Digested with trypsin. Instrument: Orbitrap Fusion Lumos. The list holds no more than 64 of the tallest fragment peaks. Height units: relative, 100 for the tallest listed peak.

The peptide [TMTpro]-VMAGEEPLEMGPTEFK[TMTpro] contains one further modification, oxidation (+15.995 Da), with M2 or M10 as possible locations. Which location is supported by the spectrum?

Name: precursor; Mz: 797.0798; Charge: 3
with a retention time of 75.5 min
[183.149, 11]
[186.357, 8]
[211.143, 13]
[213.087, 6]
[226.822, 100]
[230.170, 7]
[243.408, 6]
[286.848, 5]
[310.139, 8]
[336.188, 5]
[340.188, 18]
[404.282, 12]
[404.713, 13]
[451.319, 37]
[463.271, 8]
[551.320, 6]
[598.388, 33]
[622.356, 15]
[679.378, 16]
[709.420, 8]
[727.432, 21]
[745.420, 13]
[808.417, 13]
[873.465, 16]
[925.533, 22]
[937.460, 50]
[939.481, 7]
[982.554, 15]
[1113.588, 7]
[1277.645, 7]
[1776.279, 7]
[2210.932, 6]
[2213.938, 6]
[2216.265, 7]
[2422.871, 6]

It is on M2, making the peptide [TMTpro]-VM[Oxidation]AGEEPLEMGPTEFK[TMTpro]. The observation of b3 at 622.356, b4 at 679.378 and b6 at 937.460 is consistent with M2 and inconsistent with M10.

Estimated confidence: 0.99
Marked peaks: 937.460 [b6] | 451.319 [y1] | 598.388 [y2] | 925.533 [y5] | 727.432 [y3] | 340.188 [internal-EPL] | 873.465 [b6-CH4SO] | 679.378 [b4] | 622.356 [b3] | 982.554 [y6] | 211.143 [internal-PL] | 808.417 [b5] | 404.282 [b1] | 183.149 [internal-PL-CO] | 709.420 [y3-H2O] | 463.271 [y5²⁺] | 1113.588 [y7] | 551.320 [b2]